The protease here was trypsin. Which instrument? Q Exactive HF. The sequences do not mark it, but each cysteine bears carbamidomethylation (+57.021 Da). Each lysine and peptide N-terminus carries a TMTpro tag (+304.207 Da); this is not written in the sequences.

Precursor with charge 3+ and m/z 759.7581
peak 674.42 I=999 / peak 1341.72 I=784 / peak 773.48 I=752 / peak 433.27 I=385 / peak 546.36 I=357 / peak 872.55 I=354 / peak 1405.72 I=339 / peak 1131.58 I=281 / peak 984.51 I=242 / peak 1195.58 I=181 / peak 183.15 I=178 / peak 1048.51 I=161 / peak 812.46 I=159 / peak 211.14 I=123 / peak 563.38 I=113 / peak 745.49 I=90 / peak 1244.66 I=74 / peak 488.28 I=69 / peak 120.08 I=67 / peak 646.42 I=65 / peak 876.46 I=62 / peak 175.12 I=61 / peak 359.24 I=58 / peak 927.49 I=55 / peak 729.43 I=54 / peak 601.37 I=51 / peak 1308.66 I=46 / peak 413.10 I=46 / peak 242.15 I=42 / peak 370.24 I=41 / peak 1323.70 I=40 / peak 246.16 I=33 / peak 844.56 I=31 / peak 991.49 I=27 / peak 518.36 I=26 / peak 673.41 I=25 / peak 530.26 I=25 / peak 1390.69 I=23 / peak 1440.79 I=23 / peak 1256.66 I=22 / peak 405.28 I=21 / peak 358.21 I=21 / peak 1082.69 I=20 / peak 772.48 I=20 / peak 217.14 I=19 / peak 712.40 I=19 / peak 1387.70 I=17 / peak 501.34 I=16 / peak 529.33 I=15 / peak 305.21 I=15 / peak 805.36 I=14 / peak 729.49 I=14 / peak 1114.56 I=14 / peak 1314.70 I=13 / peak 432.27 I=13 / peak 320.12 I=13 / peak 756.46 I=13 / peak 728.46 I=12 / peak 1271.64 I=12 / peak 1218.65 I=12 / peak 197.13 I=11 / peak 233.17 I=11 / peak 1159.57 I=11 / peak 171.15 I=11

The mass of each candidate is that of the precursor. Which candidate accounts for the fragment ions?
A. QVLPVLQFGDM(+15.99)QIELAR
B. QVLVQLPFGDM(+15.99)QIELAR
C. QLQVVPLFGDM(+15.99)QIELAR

(C)

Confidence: 99%
Fragment assignments:
175.12,y1
246.16,y2
359.24,y3
488.28,y4
601.37,y5
729.43,y6
876.46,y7
991.49,y8
1048.51,y9
1195.58,y10
1308.66,y11
1405.72,y12
433.27,b1
546.36,b2
674.42,b3
773.48,b4
872.55,b5
1082.69,b7
712.40,y6-NH3
812.46,y7-CH4SO
927.49,y8-CH4SO
984.51,y9-CH4SO
1131.58,y10-CH4SO
1244.66,y11-CH4SO
1341.72,y12-CH4SO
1387.70,y12-H2O
1440.79,y13-CH4SO
529.33,b2-NH3
756.46,b4-NH3
405.28,a1
518.36,a2
646.42,a3
745.49,a4
844.56,a5
183.15,PL-CO internal
197.13,VP internal
211.14,PL internal
242.15,LQ internal
320.12,FGD internal
358.21,PLF internal
530.26,PLFGD internal
120.08,F immonium
305.21,intact tag